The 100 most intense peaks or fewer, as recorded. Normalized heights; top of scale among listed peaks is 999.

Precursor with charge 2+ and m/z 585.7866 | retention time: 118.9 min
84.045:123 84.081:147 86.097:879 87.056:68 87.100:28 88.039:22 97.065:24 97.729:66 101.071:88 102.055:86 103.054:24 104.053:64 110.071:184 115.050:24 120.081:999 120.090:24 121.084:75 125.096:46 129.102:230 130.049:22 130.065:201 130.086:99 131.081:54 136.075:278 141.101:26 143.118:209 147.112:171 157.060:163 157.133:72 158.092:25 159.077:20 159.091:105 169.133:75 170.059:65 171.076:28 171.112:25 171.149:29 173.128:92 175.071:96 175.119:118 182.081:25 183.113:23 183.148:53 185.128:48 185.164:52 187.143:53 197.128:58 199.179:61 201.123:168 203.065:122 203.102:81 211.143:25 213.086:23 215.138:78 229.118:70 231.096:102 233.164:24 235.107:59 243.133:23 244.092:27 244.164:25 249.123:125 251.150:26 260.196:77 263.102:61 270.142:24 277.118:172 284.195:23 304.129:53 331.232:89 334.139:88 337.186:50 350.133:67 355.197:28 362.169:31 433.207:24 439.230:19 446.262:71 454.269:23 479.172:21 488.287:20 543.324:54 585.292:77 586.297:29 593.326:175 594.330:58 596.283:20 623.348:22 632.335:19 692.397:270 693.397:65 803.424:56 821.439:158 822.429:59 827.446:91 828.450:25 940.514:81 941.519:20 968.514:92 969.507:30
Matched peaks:
147.112 y1
260.196 y2
331.232 y3
446.262 y4
593.326 y5
692.397 y6
821.439 y7
968.514 y8
203.065 b2
350.133 b3
479.172 b4
129.102 y1-H2O
130.086 y1-NH3
803.424 y7-H2O
175.071 a2
334.139 int(FDA)
362.169 int(VFD)
433.207 int(VFDA)
84.045 imm. E-H2O
84.081 imm. K-NH3
86.097 imm. L/I
88.039 imm. D
102.055 imm. E
120.081 imm. F
87.100 imm. L/I+i
121.084 imm. F+i
594.330 y5+i
693.397 y6+i
Best match: SDFEVFDALK [99%]
Modified residues: none
Elemental formula: C54H79N11O18
Monoisotopic mass: 1169.5605 Da
Share of listed intensity explained: 50%
Backbone bonds with an ion: 8 of 9
Taxon: Mus musculus
Precursor neutral mass: 1169.559 Da
Residues the ladder does not order: S1-D2

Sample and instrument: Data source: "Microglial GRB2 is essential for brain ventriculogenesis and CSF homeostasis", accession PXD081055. organism=Mus musculus. Recorded for this sample: material: whole brain; genotype: wild type (Grb2 fl/fl control). Digestion: trypsin. Mass spectrometer: Q Exactive Plus. Fragmentation method: HCD.